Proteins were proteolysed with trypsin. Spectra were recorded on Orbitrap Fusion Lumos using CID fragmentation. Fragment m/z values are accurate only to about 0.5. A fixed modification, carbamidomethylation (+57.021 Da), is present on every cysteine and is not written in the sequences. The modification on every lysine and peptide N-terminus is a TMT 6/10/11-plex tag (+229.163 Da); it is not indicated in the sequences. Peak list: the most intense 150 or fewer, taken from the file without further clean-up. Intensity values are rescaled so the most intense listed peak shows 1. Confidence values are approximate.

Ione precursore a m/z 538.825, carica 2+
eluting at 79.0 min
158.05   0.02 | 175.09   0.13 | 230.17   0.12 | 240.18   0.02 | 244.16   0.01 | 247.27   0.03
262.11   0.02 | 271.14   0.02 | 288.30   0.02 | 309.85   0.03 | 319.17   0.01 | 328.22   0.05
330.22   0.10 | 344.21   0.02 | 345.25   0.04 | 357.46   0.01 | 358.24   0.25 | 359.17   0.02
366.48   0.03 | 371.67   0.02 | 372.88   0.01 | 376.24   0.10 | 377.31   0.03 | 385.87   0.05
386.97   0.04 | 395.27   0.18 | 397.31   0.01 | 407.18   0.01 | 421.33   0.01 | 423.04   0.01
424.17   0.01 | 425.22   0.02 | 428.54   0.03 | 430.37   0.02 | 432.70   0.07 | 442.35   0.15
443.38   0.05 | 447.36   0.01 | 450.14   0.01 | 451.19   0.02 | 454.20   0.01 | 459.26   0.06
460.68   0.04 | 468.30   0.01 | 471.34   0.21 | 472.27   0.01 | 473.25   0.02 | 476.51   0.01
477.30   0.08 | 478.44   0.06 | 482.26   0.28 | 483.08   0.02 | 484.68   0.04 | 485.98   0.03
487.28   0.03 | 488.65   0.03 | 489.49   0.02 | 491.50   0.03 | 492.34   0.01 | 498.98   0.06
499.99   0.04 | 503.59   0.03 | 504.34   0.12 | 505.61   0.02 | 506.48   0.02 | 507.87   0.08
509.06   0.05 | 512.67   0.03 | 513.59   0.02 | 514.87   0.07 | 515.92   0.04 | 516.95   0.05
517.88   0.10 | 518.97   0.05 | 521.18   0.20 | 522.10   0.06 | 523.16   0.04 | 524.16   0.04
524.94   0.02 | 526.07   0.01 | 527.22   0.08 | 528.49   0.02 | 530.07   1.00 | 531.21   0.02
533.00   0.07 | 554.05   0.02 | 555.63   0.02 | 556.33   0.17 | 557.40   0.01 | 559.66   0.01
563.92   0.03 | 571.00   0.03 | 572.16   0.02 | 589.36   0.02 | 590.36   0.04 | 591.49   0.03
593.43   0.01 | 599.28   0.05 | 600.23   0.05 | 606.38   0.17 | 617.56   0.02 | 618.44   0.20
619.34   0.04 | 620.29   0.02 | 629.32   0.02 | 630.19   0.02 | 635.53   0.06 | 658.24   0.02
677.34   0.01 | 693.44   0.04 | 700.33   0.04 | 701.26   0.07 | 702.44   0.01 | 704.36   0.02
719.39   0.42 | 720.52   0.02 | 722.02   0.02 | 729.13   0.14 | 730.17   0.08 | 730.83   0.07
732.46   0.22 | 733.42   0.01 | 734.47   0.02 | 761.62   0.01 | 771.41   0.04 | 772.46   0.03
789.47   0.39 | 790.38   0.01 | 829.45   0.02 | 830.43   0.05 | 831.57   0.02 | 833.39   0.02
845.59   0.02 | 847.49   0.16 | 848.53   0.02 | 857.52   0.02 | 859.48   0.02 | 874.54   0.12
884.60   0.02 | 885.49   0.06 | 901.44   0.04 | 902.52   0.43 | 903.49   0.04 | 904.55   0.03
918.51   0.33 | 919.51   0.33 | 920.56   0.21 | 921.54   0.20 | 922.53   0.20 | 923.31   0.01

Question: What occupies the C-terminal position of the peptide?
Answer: Arginine, i.e. R.

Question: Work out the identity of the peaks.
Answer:
m/z 175.09: y1
m/z 345.25: y3
m/z 459.26: y4
m/z 230.17: y4^2
m/z 606.38: y5
m/z 719.39: y6
m/z 358.24: b1
m/z 471.34: b2
m/z 618.44: b3
m/z 732.46: b4
m/z 789.47: b5
m/z 902.52: b6
m/z 328.22: y3-NH3
m/z 442.35: y4-NH3
m/z 589.36: y5-NH3
m/z 771.41: b5-H2O
m/z 884.60: b6-H2O
m/z 885.49: b6-NH3
m/z 330.22: a1
m/z 590.36: a3
m/z 874.54: a6
m/z 530.07: parent-H2O^2
m/z 359.17: b1 iso1
m/z 472.27: b2 iso1
m/z 619.34: b3 iso1
m/z 720.52: y6 iso1
m/z 733.42: b4 iso1
m/z 790.38: b5 iso1
m/z 903.49: b6 iso1

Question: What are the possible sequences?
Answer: {"QLFNGLR": "99%"}

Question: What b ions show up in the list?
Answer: b1, b2, b3, b4, b5 and b6.

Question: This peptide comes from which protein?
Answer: Protein SCAI (SCAI, Q8N9R8), residues 71 to 77.